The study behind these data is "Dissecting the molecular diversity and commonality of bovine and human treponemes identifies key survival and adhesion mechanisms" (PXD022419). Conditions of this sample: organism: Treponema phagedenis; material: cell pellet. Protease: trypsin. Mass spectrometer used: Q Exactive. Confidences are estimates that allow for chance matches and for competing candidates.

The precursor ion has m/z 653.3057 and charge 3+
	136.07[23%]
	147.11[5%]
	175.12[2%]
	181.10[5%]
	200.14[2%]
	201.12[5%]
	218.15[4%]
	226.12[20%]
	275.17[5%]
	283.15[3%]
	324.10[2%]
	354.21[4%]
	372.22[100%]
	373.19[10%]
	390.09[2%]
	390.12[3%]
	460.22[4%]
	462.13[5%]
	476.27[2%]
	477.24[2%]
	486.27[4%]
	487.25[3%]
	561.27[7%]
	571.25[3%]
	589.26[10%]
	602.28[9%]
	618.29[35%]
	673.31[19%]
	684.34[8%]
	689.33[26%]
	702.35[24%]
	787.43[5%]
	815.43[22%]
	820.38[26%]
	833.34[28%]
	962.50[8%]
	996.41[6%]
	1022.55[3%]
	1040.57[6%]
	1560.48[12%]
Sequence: LPQFSEIFYC[Carbamidomethyl]ADDPGAK (0.99)
Modified residues: carbamidomethylation on C10 | Precursor error: +1.3 ppm | Bond coverage: 12 of 16 | Observed mass: 1956.895 Da | Order not shown by the fragments: L1-F4, S5-E6
What each peak is: y1 = 147.11, y2 = 218.15, y3 = 275.17, y4 = 372.22, y5 = 487.25, y6 = 602.28, y7 = 673.31, y8 = 833.34, y9 = 996.41, b4 = 486.27, b6 = 702.35, b7 = 815.43, b8 = 962.50, y2-H2O = 200.14, y2-NH3 = 201.12, y4-H2O = 354.21, b6-H2O = 684.34, a7 = 787.43, int PQ = 226.12, int YC[Carbamidomethyl] = 324.10, int PQF = 373.19, int PQFS = 460.22, int C[Carbamidomethyl]ADD = 462.13, int FSEI = 477.24, int PQFSE = 589.26, Y immonium = 136.07